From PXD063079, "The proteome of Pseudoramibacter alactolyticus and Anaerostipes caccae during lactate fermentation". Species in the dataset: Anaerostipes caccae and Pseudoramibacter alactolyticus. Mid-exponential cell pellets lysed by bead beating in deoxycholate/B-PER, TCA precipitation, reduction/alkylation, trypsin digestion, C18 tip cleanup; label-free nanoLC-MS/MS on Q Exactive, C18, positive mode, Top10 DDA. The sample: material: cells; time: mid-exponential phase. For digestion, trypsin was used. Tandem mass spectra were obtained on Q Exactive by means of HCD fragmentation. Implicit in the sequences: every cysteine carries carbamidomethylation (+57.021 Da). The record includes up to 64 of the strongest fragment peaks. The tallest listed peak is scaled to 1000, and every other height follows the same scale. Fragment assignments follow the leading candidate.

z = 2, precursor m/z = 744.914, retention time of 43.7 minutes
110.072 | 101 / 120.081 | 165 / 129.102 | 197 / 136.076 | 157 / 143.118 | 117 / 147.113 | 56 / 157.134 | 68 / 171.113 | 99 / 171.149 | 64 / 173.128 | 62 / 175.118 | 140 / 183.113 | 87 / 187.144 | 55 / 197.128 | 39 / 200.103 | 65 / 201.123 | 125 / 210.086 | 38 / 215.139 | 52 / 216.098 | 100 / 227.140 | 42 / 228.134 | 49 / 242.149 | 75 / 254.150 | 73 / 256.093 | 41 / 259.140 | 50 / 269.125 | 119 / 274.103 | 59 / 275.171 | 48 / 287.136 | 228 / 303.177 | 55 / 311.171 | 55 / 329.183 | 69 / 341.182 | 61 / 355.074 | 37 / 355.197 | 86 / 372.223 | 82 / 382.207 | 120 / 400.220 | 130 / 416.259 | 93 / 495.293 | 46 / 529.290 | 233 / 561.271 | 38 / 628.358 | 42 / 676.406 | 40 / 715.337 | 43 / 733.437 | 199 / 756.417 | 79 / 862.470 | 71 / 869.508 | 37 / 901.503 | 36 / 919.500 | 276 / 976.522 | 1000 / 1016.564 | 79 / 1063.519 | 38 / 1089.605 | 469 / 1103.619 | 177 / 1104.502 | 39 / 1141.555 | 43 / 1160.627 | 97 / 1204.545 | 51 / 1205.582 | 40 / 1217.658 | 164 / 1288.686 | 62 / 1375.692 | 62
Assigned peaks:
mz,ion
120.081,imm(F)
143.118,int. LG-28
171.113,int. LG
173.128,a2
175.118,y1
183.113,b2-18
200.103,int. AGA
201.123,b2
216.098,int. SAG
228.134,int. LGG
242.149,int. LQ
254.150,b3-18
287.136,int. SAGA
303.177,y2
311.171,b4-18
329.183,b4
372.223,a5
382.207,b5-18
400.220,b5
416.259,y3
495.293,b6-18
676.406,y5
733.437,y6
862.470,y7
901.503,y8-18
919.500,y8
976.522,y9
1089.605,y10
1160.627,y11
1217.658,y12
1288.686,y13
First choice: LSAGALGGEGFILQR [very strong]
PTMs: none | Monoisotopic mass: 1487.8096 Da | Intensity explained: 65% | Bond coverage: 12 of 14 | From protein: TIGR00266 family protein (ANACAC_00868, B0MBE1) | Protein's organism: Anaerostipes caccae